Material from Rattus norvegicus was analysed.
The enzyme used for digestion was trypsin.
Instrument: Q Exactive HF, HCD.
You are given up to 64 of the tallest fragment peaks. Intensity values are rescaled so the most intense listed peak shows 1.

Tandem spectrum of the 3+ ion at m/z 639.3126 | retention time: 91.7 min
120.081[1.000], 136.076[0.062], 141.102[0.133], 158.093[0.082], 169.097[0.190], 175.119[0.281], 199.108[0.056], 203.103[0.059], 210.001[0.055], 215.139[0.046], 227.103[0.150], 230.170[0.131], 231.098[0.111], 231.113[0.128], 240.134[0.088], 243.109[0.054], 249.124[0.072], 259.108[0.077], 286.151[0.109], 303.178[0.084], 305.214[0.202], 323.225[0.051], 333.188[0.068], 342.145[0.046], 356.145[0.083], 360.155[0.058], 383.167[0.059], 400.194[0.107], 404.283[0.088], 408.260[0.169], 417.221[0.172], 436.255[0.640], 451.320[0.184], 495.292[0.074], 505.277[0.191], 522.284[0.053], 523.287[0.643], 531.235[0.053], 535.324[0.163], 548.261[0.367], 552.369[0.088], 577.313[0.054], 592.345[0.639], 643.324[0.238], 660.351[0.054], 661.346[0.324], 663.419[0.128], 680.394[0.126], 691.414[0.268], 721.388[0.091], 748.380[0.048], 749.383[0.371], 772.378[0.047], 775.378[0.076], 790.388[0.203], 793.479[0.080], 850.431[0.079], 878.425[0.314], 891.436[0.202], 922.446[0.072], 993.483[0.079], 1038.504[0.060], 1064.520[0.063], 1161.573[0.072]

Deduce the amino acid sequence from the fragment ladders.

Precursor m/z = 639.3126, charge = 3+, neutral mass = 1914.916 Da.

Here is the y series, read from the C-terminus and starting from water plus a proton (19.018):
y1 175.119: +156.101 = R
y2 303.178: +128.059 = Q
y3 417.221: +114.043 = N
y4 548.261: +131.040 = M
y5 661.346: +113.085 = L/I
y6 790.388: +129.042 = E
y7 891.436: +101.048 = T
y8 1038.504: +147.068 = F
Last y ion to MH+: 877.42 = residues not identified by this step

Beginning at a proton (1.007), read the b ions from the N-terminus:
b1 436.255: +435.248 = M with the terminal +304.21
b2 523.287: +87.032 = S
b4 749.383: +226.096 = a gap that may be E + P (this step gives no order)
b5 878.425: +129.042 = E

That gives [+304.2071]-MS[226.096 Da]EFTELMNQR; these steps do not settle the rest. Mass does not tell L from I, so L stands for either.

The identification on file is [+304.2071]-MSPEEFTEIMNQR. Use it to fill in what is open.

The gap of 226.096 is PE, calculated 226.095.
Total: 1914.914 Da calculated, 1914.916 Da from the precursor.

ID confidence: 0.99
Peak assignments:
y1: 175.119
y2: 303.178
y3: 417.221
y4: 548.261
y5: 661.346
y6: 790.388
y7: 891.436
y8: 1038.504
b1: 436.255
b2: 523.287
b4: 749.383
b5: 878.425
y1-NH3: 158.093
y2-NH3: 286.151
y3-NH3: 400.194
y4-NH3: 531.235
y6-H2O: 772.378
b2-H2O: 505.277
a1: 408.260
a2: 495.292
a3: 592.345
a4: 721.388
a5: 850.431
PE-CO internal: 199.108
TE-CO internal: 203.103
PE internal: 227.103
TE internal: 231.098
FT-H2O internal: 231.113
NQ internal: 243.109
FT internal: 249.124
PEE internal: 356.145
immonium F: 120.081
cleaved tag: 305.214